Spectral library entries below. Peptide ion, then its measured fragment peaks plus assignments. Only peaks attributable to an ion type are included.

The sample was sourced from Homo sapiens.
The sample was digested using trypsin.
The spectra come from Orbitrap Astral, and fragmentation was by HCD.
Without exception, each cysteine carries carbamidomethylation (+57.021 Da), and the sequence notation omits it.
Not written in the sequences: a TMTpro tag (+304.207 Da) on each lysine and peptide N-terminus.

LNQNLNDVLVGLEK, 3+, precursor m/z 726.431
305.215 (I=32) <whole tag>
343.162 (I=31) <internal LND>
418.299 (I=44) <b1>
425.270 (I=26) <y5++>
451.319 (I=100) <y1>
457.202 (I=29) <internal NLND>
532.343 (I=27) <b2>
580.365 (I=58) <y2>
660.402 (I=57) <b3>
750.468 (I=75) <y4>
1116.600 (I=67) <b7>
1215.672 (I=32) <b8>
Conf.: 0.99

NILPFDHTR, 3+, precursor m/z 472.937
110.071 (I=16) <imm(H)>
175.119 (I=11) <y1>
276.166 (I=6) <y2>
305.215 (I=6) <whole tag>
386.688 (I=8) <y6++>
391.261 (I=8) <a1>
413.224 (I=40) <y3>
419.257 (I=100) <b1>
504.347 (I=31) <a2>
528.251 (I=9) <y4>
532.341 (I=66) <b2>
675.316 (I=10) <y5>
755.350 (I=9) <y6-NH3>
772.373 (I=77) <y6>
Conf.: 0.99